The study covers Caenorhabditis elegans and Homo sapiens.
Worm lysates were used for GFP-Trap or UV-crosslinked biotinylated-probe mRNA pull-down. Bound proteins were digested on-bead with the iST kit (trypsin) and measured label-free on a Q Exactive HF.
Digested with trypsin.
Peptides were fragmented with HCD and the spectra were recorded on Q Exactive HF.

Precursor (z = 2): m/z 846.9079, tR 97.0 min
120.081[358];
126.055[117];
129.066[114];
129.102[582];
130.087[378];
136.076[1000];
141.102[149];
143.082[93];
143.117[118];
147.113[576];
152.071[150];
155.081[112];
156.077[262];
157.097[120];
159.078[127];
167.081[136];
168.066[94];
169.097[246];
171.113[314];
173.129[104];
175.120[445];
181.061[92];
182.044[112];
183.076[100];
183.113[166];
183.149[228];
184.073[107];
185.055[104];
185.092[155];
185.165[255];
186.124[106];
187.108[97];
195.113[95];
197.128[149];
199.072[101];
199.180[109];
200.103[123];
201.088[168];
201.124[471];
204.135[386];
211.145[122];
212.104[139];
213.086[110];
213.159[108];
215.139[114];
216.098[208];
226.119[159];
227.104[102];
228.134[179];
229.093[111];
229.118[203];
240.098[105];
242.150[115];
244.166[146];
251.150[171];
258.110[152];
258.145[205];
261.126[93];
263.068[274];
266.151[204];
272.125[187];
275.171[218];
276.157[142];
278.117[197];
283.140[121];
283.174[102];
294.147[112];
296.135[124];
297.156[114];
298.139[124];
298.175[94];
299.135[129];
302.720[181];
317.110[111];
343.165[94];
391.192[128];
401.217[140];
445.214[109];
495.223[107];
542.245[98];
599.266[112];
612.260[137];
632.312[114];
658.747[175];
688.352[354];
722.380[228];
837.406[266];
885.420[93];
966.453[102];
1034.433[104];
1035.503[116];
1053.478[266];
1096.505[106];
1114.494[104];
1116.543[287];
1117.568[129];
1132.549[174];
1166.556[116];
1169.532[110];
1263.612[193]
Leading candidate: LGGDSPLSEN[Deamidated]GLNYAGK - very high
Calculated monoisotopic mass: 1691.8002 Da; Precursor mass error: +0.6 ppm; Matched intensity: 34%; Bond coverage: 12 of 16; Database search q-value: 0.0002; Taxon: Caenorhabditis elegans
Peaks accounted for: 136.076 immonium Y, 129.102 y1-H2O, 147.113 y1, 204.135 y2, 130.087 y1-NH3, 171.113 b2, 837.406 y8, 1053.478 y10, 722.380 y7, 275.171 y3, 258.145 y3-NH3, 1263.612 y12, 228.134 b3, 143.117 a2, 1166.556 y11, 632.312 y12^2, 599.266 int PLSEN[Deamidated]G, 317.110 int GGDS, 186.124 y2-H2O, 966.453 y9, 542.245 int PLSEN[Deamidated], 187.108 y2-NH3, 298.175 int SPL, 343.165 b4